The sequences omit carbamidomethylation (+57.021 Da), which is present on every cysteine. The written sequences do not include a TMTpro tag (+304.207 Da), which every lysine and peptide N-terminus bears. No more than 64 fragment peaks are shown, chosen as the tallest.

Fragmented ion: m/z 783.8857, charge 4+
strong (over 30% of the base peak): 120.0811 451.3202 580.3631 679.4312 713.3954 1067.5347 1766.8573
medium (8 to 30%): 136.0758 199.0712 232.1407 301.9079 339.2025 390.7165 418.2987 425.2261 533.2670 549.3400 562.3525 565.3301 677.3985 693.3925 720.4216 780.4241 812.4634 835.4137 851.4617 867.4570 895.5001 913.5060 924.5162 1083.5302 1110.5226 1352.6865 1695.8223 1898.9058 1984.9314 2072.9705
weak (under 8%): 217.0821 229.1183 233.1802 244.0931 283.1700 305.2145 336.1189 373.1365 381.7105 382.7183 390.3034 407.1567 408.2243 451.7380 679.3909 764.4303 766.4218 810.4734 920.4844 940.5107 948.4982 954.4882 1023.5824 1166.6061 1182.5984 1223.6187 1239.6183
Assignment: IM(ox)QSSSEVGYDAMAGDFVNMVEK (0.50); IMQSSSEVGYDAM(ox)AGDFVNMVEK (0.45)
Measured neutral mass: 3131.514 Da
Annotation (top candidate):
  451.32 y1 +K
  580.36 y2 +E
  679.43 y3 +V
  810.47 y4 +M
  924.52 y5 +N
  1023.58 y6 +V
  418.30 b1 +I
  565.33 b2 +M(ox)
  693.39 b3 +Q
  780.42 b4 +S
  867.46 b5 +S
  954.49 b6 +S
  1083.53 b7 +E
  1182.60 b8 +V
  1239.62 b9 +G
  562.35 y2-18
  390.30 a1
  199.07 internal-SE-18
  217.08 internal-SE
  229.12 internal-EV
  244.09 internal-AGD
  336.12 internal-GYD
  407.16 internal-GYDA
  120.08 imm(F)
  136.08 imm(Y)
  305.21 cleaved tag

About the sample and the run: Sample details: organism: Homo sapiens; strain: H1299; material: cells. Digestion protease: trypsin. Which instrument? Q Exactive HF-X.